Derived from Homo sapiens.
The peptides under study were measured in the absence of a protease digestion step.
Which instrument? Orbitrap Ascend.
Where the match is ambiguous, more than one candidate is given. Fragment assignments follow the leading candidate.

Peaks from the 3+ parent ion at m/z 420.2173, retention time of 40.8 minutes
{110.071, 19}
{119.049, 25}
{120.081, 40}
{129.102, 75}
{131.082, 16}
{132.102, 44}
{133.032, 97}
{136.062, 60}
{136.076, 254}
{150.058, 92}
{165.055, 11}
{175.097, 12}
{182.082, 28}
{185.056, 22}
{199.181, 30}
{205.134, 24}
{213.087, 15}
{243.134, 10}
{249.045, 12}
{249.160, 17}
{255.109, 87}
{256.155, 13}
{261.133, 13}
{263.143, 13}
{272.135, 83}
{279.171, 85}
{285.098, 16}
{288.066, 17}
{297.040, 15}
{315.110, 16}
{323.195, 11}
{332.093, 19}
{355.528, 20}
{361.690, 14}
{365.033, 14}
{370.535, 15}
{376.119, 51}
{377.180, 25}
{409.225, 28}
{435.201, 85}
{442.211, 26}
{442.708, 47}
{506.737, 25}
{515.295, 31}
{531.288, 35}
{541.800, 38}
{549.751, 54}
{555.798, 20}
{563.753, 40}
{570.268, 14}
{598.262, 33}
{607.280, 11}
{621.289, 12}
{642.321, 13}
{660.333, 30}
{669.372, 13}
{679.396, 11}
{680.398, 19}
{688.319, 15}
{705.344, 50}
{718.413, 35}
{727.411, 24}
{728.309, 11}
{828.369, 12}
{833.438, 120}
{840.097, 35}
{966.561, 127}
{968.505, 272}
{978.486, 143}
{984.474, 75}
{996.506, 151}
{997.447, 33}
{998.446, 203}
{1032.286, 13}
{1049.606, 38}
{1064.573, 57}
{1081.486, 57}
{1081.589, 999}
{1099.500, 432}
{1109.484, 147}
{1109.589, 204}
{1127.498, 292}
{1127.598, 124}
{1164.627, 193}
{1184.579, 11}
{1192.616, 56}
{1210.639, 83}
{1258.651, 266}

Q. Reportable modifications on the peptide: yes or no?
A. No reportable modification.

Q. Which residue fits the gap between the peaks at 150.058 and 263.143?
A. Between the peaks lies a gap of 113.085, matching leucine or isoleucine (L/I), for which the residue mass is 113.084.

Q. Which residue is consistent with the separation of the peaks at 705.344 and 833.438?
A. A difference of 128.094 is observed; it matches lysine (K), residue mass 128.095.

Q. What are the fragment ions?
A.
150.06	y1+ +M
263.14	y2+ +L
272.14	b2+ +DR
435.20	b3+ +Y
705.34	b5+ +NR
833.44	b6+ +K
996.51	b7+ +Y
1109.59	b8+ +L
255.11	b2-NH3+
688.32	b5-NH3+
978.49	b7-H2O+
968.51	a7+
1081.59	a8+
136.08	immonium Y

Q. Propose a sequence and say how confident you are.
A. DRYNRKYLM
Assignment confidence: firm
Probably mixed in: DRYYERNEL (3+), giving y1+ 132.10, y4+ 531.29, b4+ 598.26, y5+ 660.33, b7+ 997.45